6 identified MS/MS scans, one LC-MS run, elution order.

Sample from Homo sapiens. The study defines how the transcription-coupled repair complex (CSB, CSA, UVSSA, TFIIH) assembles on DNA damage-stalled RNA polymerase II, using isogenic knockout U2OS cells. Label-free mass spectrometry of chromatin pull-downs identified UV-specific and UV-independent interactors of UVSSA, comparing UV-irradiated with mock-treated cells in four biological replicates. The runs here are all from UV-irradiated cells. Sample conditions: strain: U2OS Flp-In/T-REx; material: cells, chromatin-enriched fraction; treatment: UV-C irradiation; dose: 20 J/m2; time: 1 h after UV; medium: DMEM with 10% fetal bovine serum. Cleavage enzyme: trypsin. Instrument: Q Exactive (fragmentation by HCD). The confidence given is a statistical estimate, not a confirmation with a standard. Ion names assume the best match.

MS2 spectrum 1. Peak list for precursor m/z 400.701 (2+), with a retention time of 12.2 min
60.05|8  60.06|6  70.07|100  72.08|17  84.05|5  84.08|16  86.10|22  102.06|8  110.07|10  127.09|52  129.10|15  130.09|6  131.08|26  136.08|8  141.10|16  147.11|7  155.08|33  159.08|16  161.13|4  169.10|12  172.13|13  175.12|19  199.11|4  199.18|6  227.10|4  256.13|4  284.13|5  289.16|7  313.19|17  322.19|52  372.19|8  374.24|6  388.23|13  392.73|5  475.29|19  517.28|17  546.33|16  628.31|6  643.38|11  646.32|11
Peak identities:
m/z 70.07: immonium P
m/z 72.08: immonium V
m/z 84.05: immonium E-H2O
m/z 102.06: immonium E
m/z 127.09: a2
m/z 155.08: b2
m/z 175.12: y1
m/z 199.11: PE-CO internal
m/z 227.10: PE internal
m/z 256.13: a3
m/z 284.13: b3
m/z 289.16: y2
m/z 372.19: y6^2
m/z 388.23: y3
m/z 517.28: y4
m/z 628.31: y5-H2O
m/z 646.32: y5
Proposed sequence: GPEEVNR - almost certain
Elemental formula: C32H53N11O13
Theoretical neutral mass: 799.3824 Da
Observed mass: 799.387 Da

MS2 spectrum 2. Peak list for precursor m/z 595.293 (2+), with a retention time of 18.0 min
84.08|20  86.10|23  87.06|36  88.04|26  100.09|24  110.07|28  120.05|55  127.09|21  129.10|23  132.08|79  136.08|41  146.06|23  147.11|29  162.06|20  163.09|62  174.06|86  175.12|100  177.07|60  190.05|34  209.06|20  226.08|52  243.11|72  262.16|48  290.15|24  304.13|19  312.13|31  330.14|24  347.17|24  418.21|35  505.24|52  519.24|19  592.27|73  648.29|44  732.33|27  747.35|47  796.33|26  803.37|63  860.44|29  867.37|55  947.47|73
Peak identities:
m/z 84.08: immonium K-NH3
m/z 86.10: immonium L/I
m/z 87.06: a1
m/z 129.10: y1-H2O
m/z 147.11: y1
m/z 226.08: b2-NH3
m/z 243.11: b2
m/z 312.13: b3-H2O
m/z 330.14: b3
m/z 519.24: y4
m/z 648.29: y5
m/z 747.35: y6
m/z 860.44: y7
m/z 947.47: y8
Proposed sequence: NQSLVEENEK - almost certain
Elemental formula: C48H80N14O21
Theoretical neutral mass: 1188.5622 Da
Observed mass: 1188.571 Da

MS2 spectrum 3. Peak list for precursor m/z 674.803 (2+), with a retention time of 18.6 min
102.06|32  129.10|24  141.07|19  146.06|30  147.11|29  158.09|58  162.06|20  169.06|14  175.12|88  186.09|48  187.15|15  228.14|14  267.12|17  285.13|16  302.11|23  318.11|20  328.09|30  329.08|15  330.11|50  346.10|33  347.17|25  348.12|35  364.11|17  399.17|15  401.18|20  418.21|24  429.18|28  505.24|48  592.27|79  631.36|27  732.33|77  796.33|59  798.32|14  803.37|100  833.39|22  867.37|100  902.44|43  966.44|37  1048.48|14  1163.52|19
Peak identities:
m/z 102.06: immonium E
m/z 129.10: y1-H2O
m/z 147.11: y1
m/z 158.09: a2
m/z 169.06: b2-NH3
m/z 186.09: b2
m/z 833.39: y7
m/z 1048.48: y9
m/z 1163.52: y10
Proposed sequence: NADSQEDAEELK - highly likely
Elemental formula: C53H85N15O26
Theoretical neutral mass: 1347.5790 Da
Observed mass: 1347.591 Da

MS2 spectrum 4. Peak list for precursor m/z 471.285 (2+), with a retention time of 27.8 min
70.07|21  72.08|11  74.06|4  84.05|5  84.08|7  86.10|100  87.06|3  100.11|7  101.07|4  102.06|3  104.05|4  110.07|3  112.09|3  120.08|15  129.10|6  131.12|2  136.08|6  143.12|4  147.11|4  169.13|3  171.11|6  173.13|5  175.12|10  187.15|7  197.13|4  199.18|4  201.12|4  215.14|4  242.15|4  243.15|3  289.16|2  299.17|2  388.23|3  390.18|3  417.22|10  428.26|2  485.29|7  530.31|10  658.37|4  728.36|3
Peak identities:
m/z 84.05: immonium Q-NH3
m/z 86.10: immonium L/I
m/z 101.07: immonium Q
m/z 112.09: immonium R-NH3
m/z 143.12: a2
m/z 171.11: b2
m/z 175.12: y1
m/z 242.15: LQ internal
m/z 299.17: GLQ internal
m/z 417.22: y4
m/z 530.31: y5
m/z 658.37: y6
Proposed sequence: LGLQLGQGR - almost certain
Elemental formula: C40H72N14O12
Theoretical neutral mass: 940.5454 Da
Observed mass: 940.555 Da

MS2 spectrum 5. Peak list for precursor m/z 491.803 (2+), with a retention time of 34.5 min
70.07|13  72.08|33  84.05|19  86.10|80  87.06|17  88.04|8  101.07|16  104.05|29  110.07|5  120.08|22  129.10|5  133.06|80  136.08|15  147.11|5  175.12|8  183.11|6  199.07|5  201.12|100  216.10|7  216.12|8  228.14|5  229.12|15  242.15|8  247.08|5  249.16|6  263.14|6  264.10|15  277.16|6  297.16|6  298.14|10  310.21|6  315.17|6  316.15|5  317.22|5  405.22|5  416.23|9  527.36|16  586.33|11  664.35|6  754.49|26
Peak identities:
m/z 70.07: immonium P
m/z 72.08: immonium V
m/z 86.10: immonium L/I
m/z 88.04: a1
m/z 129.10: y1-H2O
m/z 147.11: y1
m/z 201.12: a2
m/z 228.14: LGG internal
m/z 229.12: b2
m/z 310.21: PIV internal
m/z 317.22: y3
m/z 527.36: y5
m/z 754.49: y8
Proposed sequence: DLGGLPIVAK - highly likely
Elemental formula: C45H79N11O13
Theoretical neutral mass: 981.5859 Da
Observed mass: 981.591 Da

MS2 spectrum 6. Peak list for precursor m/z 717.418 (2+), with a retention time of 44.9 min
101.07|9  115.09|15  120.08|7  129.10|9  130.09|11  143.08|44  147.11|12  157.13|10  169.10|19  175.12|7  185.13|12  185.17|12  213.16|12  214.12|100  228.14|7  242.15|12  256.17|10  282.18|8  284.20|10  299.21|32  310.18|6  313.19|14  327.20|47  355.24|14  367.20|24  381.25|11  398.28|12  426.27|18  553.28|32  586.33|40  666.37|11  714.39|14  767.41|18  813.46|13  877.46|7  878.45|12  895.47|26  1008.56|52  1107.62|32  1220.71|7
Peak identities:
m/z 101.07: immonium Q
m/z 115.09: a2
m/z 129.10: y1-H2O
m/z 130.09: y1-NH3
m/z 143.08: b2
m/z 147.11: y1
m/z 157.13: AL-CO internal
m/z 185.13: AL internal
m/z 185.17: LV-CO internal
m/z 213.16: LV internal
m/z 214.12: b3
m/z 242.15: LQ internal
m/z 256.17: AAL internal
m/z 284.20: ALV internal
m/z 299.21: a4
m/z 310.18: y2
m/z 327.20: b4
m/z 355.24: AALV internal
m/z 367.20: y3
m/z 398.28: a5
m/z 426.27: b5
m/z 553.28: y4
m/z 666.37: y5
m/z 767.41: y6
m/z 877.46: y7-H2O
m/z 878.45: y7-NH3
m/z 895.47: y7
m/z 1008.56: y8
m/z 1107.62: y9
m/z 1220.71: y10
Proposed sequence: AAALVLQTIWGYK - almost certain
Elemental formula: C69H108N16O17
Theoretical neutral mass: 1432.8078 Da
Observed mass: 1432.821 Da